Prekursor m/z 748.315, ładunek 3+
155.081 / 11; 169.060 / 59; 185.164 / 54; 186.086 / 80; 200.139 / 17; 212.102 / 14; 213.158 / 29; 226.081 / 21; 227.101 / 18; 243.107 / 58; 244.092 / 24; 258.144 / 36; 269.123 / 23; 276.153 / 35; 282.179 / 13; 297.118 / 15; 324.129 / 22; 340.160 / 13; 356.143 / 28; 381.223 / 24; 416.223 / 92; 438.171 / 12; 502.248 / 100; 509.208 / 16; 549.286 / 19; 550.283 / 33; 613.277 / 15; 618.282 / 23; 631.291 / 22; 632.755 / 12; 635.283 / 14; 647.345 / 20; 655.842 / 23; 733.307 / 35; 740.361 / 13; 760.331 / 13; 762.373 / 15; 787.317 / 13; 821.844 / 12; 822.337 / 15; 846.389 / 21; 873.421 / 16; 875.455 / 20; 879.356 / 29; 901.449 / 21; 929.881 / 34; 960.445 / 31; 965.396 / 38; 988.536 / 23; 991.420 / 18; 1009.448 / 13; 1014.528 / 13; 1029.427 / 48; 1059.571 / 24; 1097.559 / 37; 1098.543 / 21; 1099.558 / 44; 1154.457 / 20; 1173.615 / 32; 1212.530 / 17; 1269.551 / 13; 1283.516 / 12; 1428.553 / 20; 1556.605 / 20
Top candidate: GQGAATDEDWDHSLEEPEEK
Assignment confidence: 0.99
Next best: nothing close
PTMs: none | Bond coverage: 13 of 19 | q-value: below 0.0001 | Taxon: Sparus aurata | Neutral mass: 2241.923 Da | Order taken from the database: G1-Q2, E8-W10, D11-H12, P17-E18, E19-K20
Assignments: b2-NH3+ at 169.06, b2+ at 186.09, b3-NH3+ at 226.08, EP internal at 227.10, b3+ at 243.11, y2-H2O+ at 258.14, y2+ at 276.15, b4-NH3+ at 297.12, EEP internal at 356.14, y4+ at 502.25, y5-H2O+ at 613.28, y5+ at 631.29, y6+ at 760.33, y13++ at 821.84, y7+ at 873.42, y14++ at 879.36, y15++ at 929.88, y8+ at 960.45, y16++ at 965.40, y18++ at 1029.43, y10+ at 1212.53

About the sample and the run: The sample derives from Sparus aurata. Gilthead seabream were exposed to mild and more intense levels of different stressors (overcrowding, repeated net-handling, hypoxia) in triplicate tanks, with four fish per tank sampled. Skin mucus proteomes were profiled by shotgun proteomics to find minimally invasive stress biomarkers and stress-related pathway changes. The sample: material: skin mucus; treatment: repeated net-handling. Proteins were proteolysed with trypsin. Analysis was carried out on Q Exactive.